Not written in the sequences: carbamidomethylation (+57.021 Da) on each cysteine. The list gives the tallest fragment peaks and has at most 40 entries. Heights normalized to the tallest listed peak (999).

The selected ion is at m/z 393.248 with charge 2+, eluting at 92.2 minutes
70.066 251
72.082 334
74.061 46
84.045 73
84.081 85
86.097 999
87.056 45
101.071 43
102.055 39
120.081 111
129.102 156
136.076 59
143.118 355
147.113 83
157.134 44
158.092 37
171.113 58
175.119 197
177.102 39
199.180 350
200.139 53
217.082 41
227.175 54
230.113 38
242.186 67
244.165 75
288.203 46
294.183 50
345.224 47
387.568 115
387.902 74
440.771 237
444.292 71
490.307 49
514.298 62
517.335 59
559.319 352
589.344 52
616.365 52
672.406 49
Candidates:
- LLVGDLR - uncertain
- LIDVVAR - outside chance
The evidence is split between these peptides.
Peak assignments for the first candidate:
  86.097 immonium L/I
  559.319 y5
  199.180 a2
  72.082 immonium V
  175.119 y1
  227.175 b2
  672.406 y6
  288.203 y2
  158.092 y1-NH3

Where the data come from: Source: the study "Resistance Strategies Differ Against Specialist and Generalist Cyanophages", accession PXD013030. Sample details: organism: Synechococcus; treatment: cyanophage infection. Proteins were cut into peptides with trypsin. The fragmentation method was HCD, and the measurements were made on Q Exactive.